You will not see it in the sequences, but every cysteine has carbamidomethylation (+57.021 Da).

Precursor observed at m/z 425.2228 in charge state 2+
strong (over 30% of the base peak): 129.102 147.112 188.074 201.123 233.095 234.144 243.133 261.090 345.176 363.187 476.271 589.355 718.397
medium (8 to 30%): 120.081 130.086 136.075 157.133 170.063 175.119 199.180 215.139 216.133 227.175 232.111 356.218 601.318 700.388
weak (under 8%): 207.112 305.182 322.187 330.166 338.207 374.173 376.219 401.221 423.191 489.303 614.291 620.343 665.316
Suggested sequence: MELLESK - 0.99
Formula: C36H64N8O13S
Matched intensity: 74%
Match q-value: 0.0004
Interpreted peaks: y1-H2O 129.10; y1-NH3 130.09; y1 147.11; internal LL-CO 199.18; internal EL-CO 215.14; y2-H2O 216.13; internal LL 227.18; a2 233.10; y2 234.14; internal EL 243.13; b2 261.09; internal LES 330.17; internal ELL-H2O 338.21; y3-H2O 345.18; internal ELL 356.22; y3 363.19; b3 374.17; y4 476.27; y5 589.36; y6-H2O 700.39; y6 718.40

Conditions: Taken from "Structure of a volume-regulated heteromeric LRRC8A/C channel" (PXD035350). Organisms in this study: Homo sapiens and Mus musculus. The proteins underwent trypsin digestion. Recorded on Orbitrap Exploris 480.